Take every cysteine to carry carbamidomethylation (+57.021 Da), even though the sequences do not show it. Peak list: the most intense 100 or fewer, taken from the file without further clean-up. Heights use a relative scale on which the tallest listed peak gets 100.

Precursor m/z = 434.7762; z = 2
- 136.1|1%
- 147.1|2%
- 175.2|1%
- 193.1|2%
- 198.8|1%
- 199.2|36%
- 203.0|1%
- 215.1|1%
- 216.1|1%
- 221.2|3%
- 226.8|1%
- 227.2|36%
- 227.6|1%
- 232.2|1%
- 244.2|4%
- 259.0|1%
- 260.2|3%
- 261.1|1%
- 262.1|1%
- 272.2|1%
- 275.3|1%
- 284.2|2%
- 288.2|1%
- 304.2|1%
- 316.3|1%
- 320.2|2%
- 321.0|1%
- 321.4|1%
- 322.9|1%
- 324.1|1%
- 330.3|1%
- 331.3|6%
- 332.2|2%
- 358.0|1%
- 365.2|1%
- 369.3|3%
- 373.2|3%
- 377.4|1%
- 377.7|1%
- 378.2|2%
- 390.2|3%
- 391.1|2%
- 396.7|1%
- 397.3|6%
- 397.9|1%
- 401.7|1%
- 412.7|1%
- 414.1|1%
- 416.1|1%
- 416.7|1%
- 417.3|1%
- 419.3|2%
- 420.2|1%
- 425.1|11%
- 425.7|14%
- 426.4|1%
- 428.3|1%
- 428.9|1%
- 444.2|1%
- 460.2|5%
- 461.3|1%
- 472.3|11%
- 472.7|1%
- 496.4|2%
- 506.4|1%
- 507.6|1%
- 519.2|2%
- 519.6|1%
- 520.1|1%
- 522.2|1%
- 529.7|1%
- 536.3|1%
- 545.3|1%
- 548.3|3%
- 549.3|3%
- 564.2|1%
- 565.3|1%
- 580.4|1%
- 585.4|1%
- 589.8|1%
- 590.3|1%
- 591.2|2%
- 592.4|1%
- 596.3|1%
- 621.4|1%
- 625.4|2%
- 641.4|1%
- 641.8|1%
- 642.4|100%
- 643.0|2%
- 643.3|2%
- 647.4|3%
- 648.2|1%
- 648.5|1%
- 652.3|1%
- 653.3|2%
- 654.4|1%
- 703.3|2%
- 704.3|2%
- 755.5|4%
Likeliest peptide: IIGLVEPK (prob. 0.99)
Modifications: none | Chemical formula: C41H73N9O11 | Matched intensity: 64% | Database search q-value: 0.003 | Protein's organism: Prymnesium parvum
Explained peaks: 147.1 [y_1]; 244.2 [y_2]; 373.2 [y_3]; 472.3 [y_4]; 642.4 [y_6]; 755.5 [y_7]; 227.2 [b_2]; 397.3 [b_4]; 496.4 [b_5]; 199.2 [a_2]; 425.7 [prec-H2O++]

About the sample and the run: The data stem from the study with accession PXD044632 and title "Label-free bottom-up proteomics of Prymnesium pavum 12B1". This sample is of Prymnesium parvum origin. Experimental condition: strain: 12B1; material: lyophilized cell pellet; extract: tryptic peptides (urea/SDS lysate). For digestion, trypsin was used. Recorded with CID fragmentation (instrument: Orbitrap Fusion). Low-resolution MS/MS; allow 0.5 m/z on fragment masses.